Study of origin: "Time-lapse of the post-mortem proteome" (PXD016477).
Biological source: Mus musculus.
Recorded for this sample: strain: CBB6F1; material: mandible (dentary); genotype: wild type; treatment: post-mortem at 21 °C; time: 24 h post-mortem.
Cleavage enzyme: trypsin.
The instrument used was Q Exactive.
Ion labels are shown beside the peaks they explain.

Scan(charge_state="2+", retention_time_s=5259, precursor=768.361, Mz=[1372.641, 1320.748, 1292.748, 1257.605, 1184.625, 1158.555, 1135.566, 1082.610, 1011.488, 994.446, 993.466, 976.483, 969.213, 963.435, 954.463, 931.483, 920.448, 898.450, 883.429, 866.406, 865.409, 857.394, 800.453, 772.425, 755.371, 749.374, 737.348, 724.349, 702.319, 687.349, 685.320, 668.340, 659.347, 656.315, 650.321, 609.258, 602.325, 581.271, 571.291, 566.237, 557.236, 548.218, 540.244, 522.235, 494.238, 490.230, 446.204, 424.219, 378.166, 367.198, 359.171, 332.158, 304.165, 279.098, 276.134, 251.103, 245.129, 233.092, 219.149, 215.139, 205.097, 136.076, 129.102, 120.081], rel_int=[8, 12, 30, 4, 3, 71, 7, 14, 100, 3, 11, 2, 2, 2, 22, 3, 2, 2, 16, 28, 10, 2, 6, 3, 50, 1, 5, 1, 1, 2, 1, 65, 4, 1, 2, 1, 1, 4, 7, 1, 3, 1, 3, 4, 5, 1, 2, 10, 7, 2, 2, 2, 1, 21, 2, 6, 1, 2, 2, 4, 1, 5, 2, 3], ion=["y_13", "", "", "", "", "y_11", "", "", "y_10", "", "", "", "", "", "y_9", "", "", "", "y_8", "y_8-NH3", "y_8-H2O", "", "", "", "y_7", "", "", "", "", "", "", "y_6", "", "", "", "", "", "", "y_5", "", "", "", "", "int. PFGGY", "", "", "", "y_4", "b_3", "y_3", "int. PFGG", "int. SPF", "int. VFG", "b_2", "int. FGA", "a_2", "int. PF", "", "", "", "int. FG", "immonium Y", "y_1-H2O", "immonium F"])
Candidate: YDVFGAQSPFGGYK
ID confidence: very strong
Mods: none; Molecular formula: C73H98N16O21; Calculated monoisotopic mass: 1534.7092 Da; Bonds covered: 11 of 13; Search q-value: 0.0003; Protein: Aldehyde dehydrogenase, mitochondrial (Aldh2, P47738); Position in protein: 475-488; Specificity: one end was not made by the enzyme; Order not fixed by the main ion series: G12-K14